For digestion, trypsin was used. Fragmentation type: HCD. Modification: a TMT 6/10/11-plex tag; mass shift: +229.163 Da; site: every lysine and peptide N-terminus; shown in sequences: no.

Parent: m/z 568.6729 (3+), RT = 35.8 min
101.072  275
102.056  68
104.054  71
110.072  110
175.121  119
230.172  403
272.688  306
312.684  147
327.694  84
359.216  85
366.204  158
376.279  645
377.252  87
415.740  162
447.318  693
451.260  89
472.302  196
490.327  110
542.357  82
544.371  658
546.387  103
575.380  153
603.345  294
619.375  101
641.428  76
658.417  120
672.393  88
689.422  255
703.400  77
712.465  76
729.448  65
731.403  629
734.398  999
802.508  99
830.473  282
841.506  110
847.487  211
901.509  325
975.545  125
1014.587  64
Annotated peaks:
376.279,y1
447.318,y2
544.371,y3
272.688,y3 2+
658.417,y4
729.448,y5
490.327,b2
619.375,b3
734.398,b4
847.487,b5
975.545,b6
101.072,Q immonium
102.056,E immonium
230.172,tag ion
Interpretation: FIEDLQANPAK, 0.99
Mods: only the fixed ones; Chemical formula: C72[13C]8H128N16[15N]2O22; Calculated monoisotopic mass: 1702.9660 Da; Share of listed intensity explained: 54%; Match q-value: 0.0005; Measured neutral mass: 1702.997 Da; Order not shown by the fragments: F1-I2
Apparently also in the isolation window: EIMQVALNQAK/3 at m/z 568.34, with b2 472.302, y3 575.380, b3 603.345, y4 689.422, b4 731.403, y5 802.508, b5 830.473, b6 901.509